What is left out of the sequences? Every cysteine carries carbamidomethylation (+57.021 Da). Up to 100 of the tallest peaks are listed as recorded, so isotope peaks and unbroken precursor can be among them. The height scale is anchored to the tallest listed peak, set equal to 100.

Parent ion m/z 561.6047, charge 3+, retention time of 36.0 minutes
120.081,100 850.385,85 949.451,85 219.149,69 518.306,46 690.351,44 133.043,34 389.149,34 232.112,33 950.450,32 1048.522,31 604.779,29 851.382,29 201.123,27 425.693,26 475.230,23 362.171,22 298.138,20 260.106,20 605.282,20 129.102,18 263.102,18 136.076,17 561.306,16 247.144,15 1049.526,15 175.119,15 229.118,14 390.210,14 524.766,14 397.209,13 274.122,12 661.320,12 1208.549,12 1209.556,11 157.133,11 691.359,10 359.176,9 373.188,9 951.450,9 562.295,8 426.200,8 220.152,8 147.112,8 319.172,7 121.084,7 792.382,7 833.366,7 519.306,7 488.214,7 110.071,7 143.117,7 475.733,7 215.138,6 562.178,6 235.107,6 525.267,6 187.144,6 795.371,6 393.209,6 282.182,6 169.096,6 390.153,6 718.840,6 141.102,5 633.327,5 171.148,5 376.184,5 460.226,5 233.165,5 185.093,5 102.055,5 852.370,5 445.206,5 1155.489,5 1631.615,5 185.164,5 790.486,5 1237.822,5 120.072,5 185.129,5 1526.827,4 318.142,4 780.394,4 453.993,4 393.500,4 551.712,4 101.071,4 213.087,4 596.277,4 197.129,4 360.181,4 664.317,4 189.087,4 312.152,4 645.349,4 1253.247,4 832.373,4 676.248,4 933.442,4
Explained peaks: [(175.119, "y1 +R"), (319.172, "y3 +SG"), (390.210, "y4 +A"), (518.306, "y5 +K"), (633.327, "y6 +D"), (690.351, "y7 +G"), (850.385, "y8 +C"), (425.693, "y8++"), (949.451, "y9 +V"), (475.230, "y9++"), (1048.522, "y10 +V"), (524.766, "y10++"), (1208.549, "y11 +C"), (604.779, "y11++"), (661.320, "y12++ +L"), (718.840, "y13++ +D"), (247.144, "b2 +VF"), (362.171, "b3 +D"), (373.188, "y4-NH3"), (832.373, "y8-H2O"), (833.366, "y8-NH3"), (219.149, "a2"), (201.123, "int DL-CO"), (229.118, "int DL"), (232.112, "int CV-CO"), (235.107, "int FD-CO"), (260.106, "int CV"), (263.102, "int FD"), (274.122, "int LC"), (359.176, "int CVV"), (376.184, "int FDL"), (389.149, "int DLC"), (488.214, "int DLCV"), (120.081, "immonium F"), (133.043, "immonium C(cam)"), (121.084, "immonium F M+1"), (220.152, "a2 M+1"), (360.181, "int CVV M+1"), (390.153, "int DLC M+1"), (475.733, "y9++ M+1"), (519.306, "y5 M+1"), (525.267, "y10++ M+1"), (605.282, "y11++ M+1"), (691.359, "y7 M+1"), (851.382, "y8 M+1"), (950.450, "y9 M+1"), (951.450, "y9 M+2"), (1049.526, "y10 M+1"), (1209.556, "y11 M+1")]
Best candidate: VFDLCVVCGDKASGR
P(correct): 0.99
PTMs: only the fixed ones; Neutral mass: 1681.792 Da

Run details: Sample conditions: run type: standard. Fragmented using HCD. The peptides are synthetic standards.